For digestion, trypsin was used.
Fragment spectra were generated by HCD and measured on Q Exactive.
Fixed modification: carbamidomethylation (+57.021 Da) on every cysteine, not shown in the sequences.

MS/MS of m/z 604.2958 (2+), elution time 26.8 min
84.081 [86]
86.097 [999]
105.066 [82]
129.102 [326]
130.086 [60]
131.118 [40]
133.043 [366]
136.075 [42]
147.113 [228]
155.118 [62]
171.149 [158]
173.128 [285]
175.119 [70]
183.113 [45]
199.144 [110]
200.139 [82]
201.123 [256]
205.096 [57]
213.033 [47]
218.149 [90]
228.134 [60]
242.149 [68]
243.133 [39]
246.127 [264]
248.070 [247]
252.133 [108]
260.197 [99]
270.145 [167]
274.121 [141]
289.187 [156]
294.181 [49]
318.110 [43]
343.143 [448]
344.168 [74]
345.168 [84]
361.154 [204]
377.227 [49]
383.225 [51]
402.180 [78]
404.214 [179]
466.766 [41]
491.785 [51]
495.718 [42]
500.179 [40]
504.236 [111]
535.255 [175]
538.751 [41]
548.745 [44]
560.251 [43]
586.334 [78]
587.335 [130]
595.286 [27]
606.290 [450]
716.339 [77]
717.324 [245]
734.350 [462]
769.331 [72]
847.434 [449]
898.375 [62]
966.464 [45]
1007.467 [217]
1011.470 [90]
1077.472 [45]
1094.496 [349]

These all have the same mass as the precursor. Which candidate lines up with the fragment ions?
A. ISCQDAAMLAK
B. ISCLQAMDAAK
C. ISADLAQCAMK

Answer: B

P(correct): 0.99
Explained peaks:
immonium L/I: 86.097
y7: 734.350
y6: 606.290
y8: 847.434
b3-H2O: 343.143
immonium C(cam): 133.043
y10: 1094.496
y1-H2O: 129.102
a2: 173.128
int. CL-CO: 246.127
b2: 201.123
int. SC: 248.070
y7-NH3: 717.324
y1: 147.113
y9: 1007.467
b3: 361.154
y4: 404.214
y5: 535.255
y3: 289.187
int. CL: 274.121
y9++: 504.236
y2: 218.149
immonium K-NH3: 84.081
y2-H2O: 200.139
int. CLQ: 402.180
y7-H2O: 716.339
int. LQ: 242.149
y1-NH3: 130.086
y10-NH3: 1077.472
b2-H2O: 183.113
int. AMD: 318.110
y9-NH3++: 495.718
y10-H2O++: 538.751
precursor-H2O++: 595.286